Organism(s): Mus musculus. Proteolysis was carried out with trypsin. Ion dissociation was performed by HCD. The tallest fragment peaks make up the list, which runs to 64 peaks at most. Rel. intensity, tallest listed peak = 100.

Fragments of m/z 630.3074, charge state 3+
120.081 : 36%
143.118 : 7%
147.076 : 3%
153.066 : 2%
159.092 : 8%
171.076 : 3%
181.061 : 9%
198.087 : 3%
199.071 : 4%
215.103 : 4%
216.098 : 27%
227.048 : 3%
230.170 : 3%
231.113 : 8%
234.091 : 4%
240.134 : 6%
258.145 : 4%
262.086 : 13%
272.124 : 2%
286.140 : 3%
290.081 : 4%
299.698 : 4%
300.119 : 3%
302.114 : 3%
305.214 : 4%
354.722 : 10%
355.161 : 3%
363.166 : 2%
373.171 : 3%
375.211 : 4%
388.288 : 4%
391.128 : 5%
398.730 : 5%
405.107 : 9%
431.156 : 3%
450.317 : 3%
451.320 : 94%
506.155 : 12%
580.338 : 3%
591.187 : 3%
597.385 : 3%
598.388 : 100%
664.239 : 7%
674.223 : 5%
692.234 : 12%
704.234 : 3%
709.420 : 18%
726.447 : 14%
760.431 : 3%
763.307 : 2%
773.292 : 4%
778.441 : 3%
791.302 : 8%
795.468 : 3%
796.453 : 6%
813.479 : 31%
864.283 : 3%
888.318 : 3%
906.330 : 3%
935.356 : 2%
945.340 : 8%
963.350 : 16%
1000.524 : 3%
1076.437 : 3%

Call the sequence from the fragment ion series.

Precursor neutral mass is 1887.900 Da (m/z 630.3074, charge state 3+).

y series, read from the C-terminus, beginning at water plus a proton (19.018):
y1 451.320: +432.302 = K(+304.21)
y2 598.388: +147.068 = F
y3 726.447: +128.059 = Q
y4 813.479: +87.032 = S
Step from the last y ion to MH+: 1075.43 = a stretch of undetermined residues

Starting from a proton (1.007), the b series reads from the N-terminus:
b2 262.086: +261.079 = a gap that could be C(+57.02) + T, or M(+15.99) + N
b3 391.128: +129.042 = E
b4 506.155: +115.027 = D
b5 692.234: +186.079 = W
b6 791.302: +99.068 = V
b7 906.330: +115.028 = D
b8 963.350: +57.020 = G
b9 1076.437: +113.087 = L/I

From these steps alone: <gap 261.079>EDWVDGLSQFK(+304.21). L = Leu or Ile.

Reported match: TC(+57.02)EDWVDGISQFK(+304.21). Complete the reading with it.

TC(+57.02) weighs 261.078, for the gap of 261.079.
Peptide mass: 1887.900 Da (calculated).

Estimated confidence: 99%
Matched peaks:
* 598.388 = y(2)
* 451.320 = y(1)
* 120.081 = Imm-F
* 813.479 = y(4)
* 216.098 = SQ internal
* 709.420 = y(3)-NH3
* 963.350 = b(8)
* 726.447 = y(3)
* 262.086 = b(2)
* 692.234 = b(5)
* 506.155 = b(4)
* 405.107 = C(+57.02)ED internal
* 159.092 = Imm-W
* 791.302 = b(6)
* 945.340 = b(8)-H2O
* 664.239 = a(5)
* 240.134 = GIS-H2O internal
* 796.453 = y(4)-NH3
* 398.730 = y(4)-NH3^2
* 674.223 = b(5)-H2O
* 391.128 = b(3)
* 773.292 = b(6)-H2O
* 258.145 = GIS internal
* 305.214 = cleaved tag
* 290.081 = C(+57.02)E internal
* 299.698 = y(2)^2
* 234.091 = a(2)
* 215.103 = VD internal
* 302.114 = DW internal
* 906.330 = b(7)
* 431.156 = EDW internal
* 888.318 = b(7)-H2O
* 198.087 = SQ-H2O internal
* 1076.437 = b(9)
* 591.187 = C(+57.02)EDW internal
* 795.468 = y(4)-H2O
* 286.140 = DGI internal
* 373.171 = DGIS internal
* 763.307 = a(6)
* 935.356 = a(8)
* 363.166 = SQF internal
* 272.124 = VDG internal